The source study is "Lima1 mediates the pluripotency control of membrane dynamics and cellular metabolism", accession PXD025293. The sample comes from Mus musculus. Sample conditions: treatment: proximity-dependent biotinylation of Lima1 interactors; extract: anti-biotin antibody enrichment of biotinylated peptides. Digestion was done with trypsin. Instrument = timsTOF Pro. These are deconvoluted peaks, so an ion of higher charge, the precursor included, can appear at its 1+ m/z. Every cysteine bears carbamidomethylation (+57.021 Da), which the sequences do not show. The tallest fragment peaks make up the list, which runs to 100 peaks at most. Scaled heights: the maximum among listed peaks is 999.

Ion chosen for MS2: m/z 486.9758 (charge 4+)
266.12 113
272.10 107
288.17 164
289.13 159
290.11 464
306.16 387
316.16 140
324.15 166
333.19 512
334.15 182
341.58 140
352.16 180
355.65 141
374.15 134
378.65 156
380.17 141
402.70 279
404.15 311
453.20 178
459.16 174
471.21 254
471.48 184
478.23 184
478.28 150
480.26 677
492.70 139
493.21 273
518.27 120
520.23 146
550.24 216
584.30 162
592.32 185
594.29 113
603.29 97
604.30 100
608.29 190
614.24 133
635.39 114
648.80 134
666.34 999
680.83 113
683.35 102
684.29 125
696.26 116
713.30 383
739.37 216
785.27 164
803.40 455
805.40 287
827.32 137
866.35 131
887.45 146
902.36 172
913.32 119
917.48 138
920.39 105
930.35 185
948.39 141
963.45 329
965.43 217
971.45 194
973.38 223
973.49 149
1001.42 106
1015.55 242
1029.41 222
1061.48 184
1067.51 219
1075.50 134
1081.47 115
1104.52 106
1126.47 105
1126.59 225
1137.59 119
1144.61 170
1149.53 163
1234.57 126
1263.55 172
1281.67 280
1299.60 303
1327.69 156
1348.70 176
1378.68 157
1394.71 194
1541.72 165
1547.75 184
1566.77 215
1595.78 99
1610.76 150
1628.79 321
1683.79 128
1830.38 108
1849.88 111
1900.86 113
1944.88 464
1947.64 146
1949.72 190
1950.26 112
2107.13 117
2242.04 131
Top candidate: NGYS(-18.01)M(+15.99)NHQVIHWFWK - more likely than not
Labelled peaks: 666.34 y4+, 480.26 y3+, 333.19 y2+, 1944.88 parent+, 290.11 GYS(-18.01) internal, 803.40 y5+, 404.15 b4+, 471.21 HWF internal, 1015.55 y7+, 1126.59 y8-NH3+, 1029.41 b9+, 1394.71 y10+, 930.35 b8+, 902.36 a8+, 1541.72 y11+, 785.27 b7-NH3+, 584.30 IHWF internal, 478.28 HQVI internal, 1610.76 y12+, 520.23 WFW internal, 380.17 NHQ internal, 316.16 y2-NH3+, 866.35 b8-CH4SO+, 913.32 b8-NH3+, 272.10 GYS(-18.01)-H2O internal, 1001.42 a9+